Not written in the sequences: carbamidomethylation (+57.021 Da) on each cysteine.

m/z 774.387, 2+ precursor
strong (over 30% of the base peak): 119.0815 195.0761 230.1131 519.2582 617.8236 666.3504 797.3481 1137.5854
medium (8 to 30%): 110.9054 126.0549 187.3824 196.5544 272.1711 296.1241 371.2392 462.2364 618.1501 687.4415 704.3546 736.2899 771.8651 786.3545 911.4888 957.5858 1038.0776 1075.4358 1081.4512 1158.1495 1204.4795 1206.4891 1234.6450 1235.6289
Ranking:
1) DTPPPEPQLSDVPR	probable, 90%
Mods: none
Explained intensity: 35%
Bonds covered: 6 of 13
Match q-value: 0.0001
Precursor neutral mass: 1546.759 Da
Order taken from the database: D1-T2, P5-E6, P7-D11, P13-R14
Fragment ions:
272.1711	y2
296.1241	b3-H2O
371.2392	y3
617.8236	y11^2+
666.3504	y12^2+
911.4888	y8
1137.5854	y10
1234.6450	y11
Another precursor seems to contribute: TQLEYDYDGPSMK, charge 2, m/z 773.84; its peaks: b2 230.1131, y4 462.2364, y5 519.2582, y7 797.3481, y9 1075.4358, y10 1204.4795

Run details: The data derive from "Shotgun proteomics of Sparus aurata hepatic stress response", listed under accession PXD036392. Sample species: Sparus aurata. Sample details: material: liver; trial: net handling; time: 45 days. Digestion of the proteins employed trypsin. Acquisition instrument: Q Exactive.